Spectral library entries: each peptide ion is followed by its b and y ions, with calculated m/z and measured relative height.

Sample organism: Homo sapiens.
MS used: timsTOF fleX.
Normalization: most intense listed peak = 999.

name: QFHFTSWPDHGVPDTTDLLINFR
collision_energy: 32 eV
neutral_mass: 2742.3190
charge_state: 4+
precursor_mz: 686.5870
mz_array: [662.3984,720.3282,670.7940,549.3143,436.2303,413.1932,905.4601,826.3680,768.8546,560.2616,661.3093,890.5094,876.8919,1154.5553,1041.4712,604.3195,748.3413,775.4825,388.2449,984.9292,927.4157,1146.5004]
intensity_array: [999,831,813,801,639,569,552,523,465,441,418,401,389,378,372,360,349,325,320,296,285,168]
annotation: ["y5+","b12++","b11++","y4+","y3+","b3+","y16++","b14++","b13++","b4+","b5+","y7+","b15++","b20++","b18++","y10++","b6+","y6+","y6++","b17++","b16++","b9+"]

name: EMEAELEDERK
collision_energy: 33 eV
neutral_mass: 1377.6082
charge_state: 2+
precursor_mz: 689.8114
mz_array: [461.1701,989.4898,789.4101,547.2834,432.2565,1118.5323,390.1329,590.2126,676.3260,261.0904,1232.5100,703.2967,918.4527]
intensity_array: [999,896,864,801,777,761,547,547,491,468,341,278,79]
annotation: ["b4+","y8+","y6+","y4+","y3+","y9+","b3+","b5+","y5+","b2+","b10+","b6+","y7+"]

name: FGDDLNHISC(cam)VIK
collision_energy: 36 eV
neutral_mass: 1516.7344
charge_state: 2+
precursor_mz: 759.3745
mz_array: [205.0972,856.4709,260.1969,548.2351,719.4120,662.2780,799.3369,359.2653,606.3279,1083.5979,519.2960,1159.4836,1258.5521,1371.6361,912.4210,999.4531,970.5139,435.1510]
intensity_array: [999,921,624,601,570,554,531,523,515,507,476,460,445,219,195,180,172,117]
annotation: ["b2+","y7+","y2+","b5+","y6+","b6+","b7+","y3+","y5+","y9+","y4+","b10+","b11+","b12+","b8+","b9+","y8+","b4+"]

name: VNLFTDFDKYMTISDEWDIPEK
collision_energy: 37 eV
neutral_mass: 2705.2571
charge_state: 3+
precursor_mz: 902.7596
mz_array: [787.3985,1117.0039,1167.5354,373.2082,1118.5000,1190.5381,486.2922,1374.6399,1110.9933,960.4402,474.2711,1247.0802,1053.4799,916.4411,1080.5360,1231.5841,1243.5994,837.4141]
intensity_array: [999,758,741,666,549,508,433,433,425,416,408,408,366,216,216,216,125,83]
annotation: ["y6+","y18++","b19++","y3+","y9+","y19++","y4+","b11+","b18++","b16++","b4+","y20++","b17++","y7+","b9+","y10+","b10+","b7+"]

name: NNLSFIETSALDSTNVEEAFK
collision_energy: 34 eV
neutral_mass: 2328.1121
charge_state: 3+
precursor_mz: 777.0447
mz_array: [689.3617,494.2609,1024.4945,1139.5215,312.1554,937.4625,818.4043,919.4520,836.4149,1077.5211,950.9623,722.3719,1252.6056,623.3035,229.0931,877.4282,342.1772,576.2776,365.2183]
intensity_array: [999,872,781,708,690,627,608,518,472,445,436,400,400,381,345,345,291,245,227]
annotation: ["b6+","y4+","y9+","y10+","y5++","y8+","b7+","b8+","y7+","b10+","y17++","y6+","y11+","y5+","b2+","y16++","b3+","b5+","y3+"]

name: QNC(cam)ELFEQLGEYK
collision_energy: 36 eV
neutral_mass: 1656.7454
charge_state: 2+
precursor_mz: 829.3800
mz_array: [1013.4938,866.4254,737.3828,609.3243,496.2402,310.1761,1126.5779,645.2661,921.3771,532.1820,1255.6205,439.2187,243.1088,1162.5198,403.1394,1348.5837,1049.4357,1219.5413,1511.6471,792.3345,1415.6511,1529.6941]
intensity_array: [999,711,508,466,412,253,251,223,207,190,177,173,159,138,136,77,68,66,58,52,38,9]
annotation: ["y8+","y7+","y6+","y5+","y4+","y2+","y9+","b5+","b7+","b4+","y10+","y3+","b2+","b9+","b3+","b11+","b8+","b10+","b12+","b6+","y11+","y12+"]

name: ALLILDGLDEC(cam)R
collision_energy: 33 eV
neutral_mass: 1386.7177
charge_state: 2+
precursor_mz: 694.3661
mz_array: [464.1922,977.4357,1090.5198,864.3516,1203.6038,579.2191,749.3246,524.3807]
intensity_array: [999,926,739,645,583,479,479,229]
annotation: ["y3+","y8+","y9+","y7+","y10+","y4+","y6+","b5+"]

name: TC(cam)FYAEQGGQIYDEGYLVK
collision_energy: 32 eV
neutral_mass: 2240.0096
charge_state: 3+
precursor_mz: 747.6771
mz_array: [1099.5670,550.2872,1142.4572,772.2971,1014.3986,957.3771,708.3926,823.4196,986.4829,579.3501,642.8271,572.2173]
intensity_array: [999,695,669,573,556,530,478,348,321,313,269,261]
annotation: ["y9+","y9++","b10+","b6+","b9+","b8+","y6+","y7+","y8+","y5+","y11++","b4+"]

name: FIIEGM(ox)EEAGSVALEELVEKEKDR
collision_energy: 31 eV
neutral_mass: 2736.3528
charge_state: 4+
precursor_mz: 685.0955
mz_array: [694.3750,729.8936,836.3859,779.4278,573.3117,261.1598,1016.0157,1036.4656,637.8329,707.3433,886.9731,1180.5190,851.4545,675.3784,951.4944,1016.5735,1118.0441,560.3079,804.4210,965.4285,1093.4871,374.2438,503.2864,822.9438,903.4894,1557.8483]
intensity_array: [999,654,449,421,413,373,369,357,313,305,285,277,265,241,237,233,233,229,169,156,152,112,104,68,48,48]
annotation: ["y11++","y12++","b7+","y13++","y9++","b2+","y18++","b9+","y10++","b6+","y16++","b11+","y15++","y5+","y17++","y8+","y20++","b5+","y6+","b8+","b10+","b3+","b4+","y14++","y7+","y13+"]

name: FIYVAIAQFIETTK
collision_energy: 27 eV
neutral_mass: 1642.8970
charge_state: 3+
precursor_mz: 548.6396
mz_array: [738.4033,937.4989,261.1598,707.4127,1050.5830,349.2082,866.4618,591.3348,594.3286]
intensity_array: [999,631,551,503,503,448,448,184,88]
annotation: ["y6+","y8+","b2+","b6+","y9+","y3+","y7+","y5+","b5+"]

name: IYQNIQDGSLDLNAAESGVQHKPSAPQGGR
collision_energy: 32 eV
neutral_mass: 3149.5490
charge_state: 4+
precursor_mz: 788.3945
mz_array: [838.9268,895.9482,803.4083,760.3988,952.4903,632.3402,1138.5725,514.2732,659.8524,875.4258,449.2487,519.2562,405.2133,277.1547,1247.5902,897.4901,767.8896,769.3951,1373.6788]
intensity_array: [999,855,753,732,719,671,609,534,534,534,479,452,417,376,363,349,342,335,308]
annotation: ["y17++","y18++","y16++","b6+","y19++","b5+","y23++","y5+","y13++","b7+","y9++","b4+","b3+","b2+","b11+","y9+","y15++","y8+","y27++"]

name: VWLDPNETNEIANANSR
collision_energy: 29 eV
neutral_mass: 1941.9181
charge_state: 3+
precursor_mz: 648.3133
mz_array: [854.4043,1089.5283,286.1550,632.3110,376.1939,745.3951,715.3369,561.2739,772.8504,447.2310,955.4520,988.4807,514.2660,1198.5375,399.2391,725.3617,874.4377,829.3925]
intensity_array: [999,902,853,812,638,569,472,465,451,423,395,395,375,354,284,229,229,194]
annotation: ["b7+","y10+","b2+","y6+","y3+","y7+","y13++","y5+","y14++","y4+","b8+","y9+","b4+","b10+","b3+","b6+","y8+","y15++"]